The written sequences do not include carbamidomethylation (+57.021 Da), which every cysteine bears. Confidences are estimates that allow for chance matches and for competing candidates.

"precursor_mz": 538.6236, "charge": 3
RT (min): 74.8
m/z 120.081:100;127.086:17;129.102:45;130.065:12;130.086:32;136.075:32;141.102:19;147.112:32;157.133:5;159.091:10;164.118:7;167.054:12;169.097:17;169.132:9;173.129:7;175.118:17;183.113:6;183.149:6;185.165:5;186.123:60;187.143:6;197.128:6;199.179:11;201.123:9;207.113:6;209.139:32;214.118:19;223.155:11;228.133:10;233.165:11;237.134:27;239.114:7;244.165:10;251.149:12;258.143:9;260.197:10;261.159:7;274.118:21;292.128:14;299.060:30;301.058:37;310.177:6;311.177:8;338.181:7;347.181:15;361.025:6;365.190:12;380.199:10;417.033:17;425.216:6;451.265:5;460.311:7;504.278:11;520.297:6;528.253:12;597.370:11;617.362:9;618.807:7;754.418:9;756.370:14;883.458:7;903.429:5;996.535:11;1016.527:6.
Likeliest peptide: NVGSFLLEHLTQQK
Chance of being right: 99%
Alternatives: none
Formula: C72H116N20O22; Theoretical neutral mass: 1612.8573 Da; Share of listed intensity explained: 39%; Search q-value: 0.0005; Protein's organism: Mus musculus; Measured neutral mass: 1612.849 Da; Order not shown by the fragments: N1-V2, G3-L6, T11-Q13
Fragment assignments: 120.081 [immonium F]; 129.102 [y1-H2O]; 130.086 [y1-NH3]; 147.112 [y1]; 186.123 [a2]; 214.118 [b2]; 258.143 [y2-NH3]; 274.118 [internal GSF-H2O]; 292.128 [internal GSF]; 504.278 [y4]; 617.362 [y5]; 754.418 [y6]; 883.458 [y7]; 996.535 [y8]

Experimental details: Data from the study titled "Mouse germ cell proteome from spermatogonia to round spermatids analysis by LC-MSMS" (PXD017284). Sample source (organism): Mus musculus. Recorded for this sample: material: male germ cells; fraction: fraction 5. Protease: trypsin. Instrument = Q Exactive HF; fragmentation = HCD.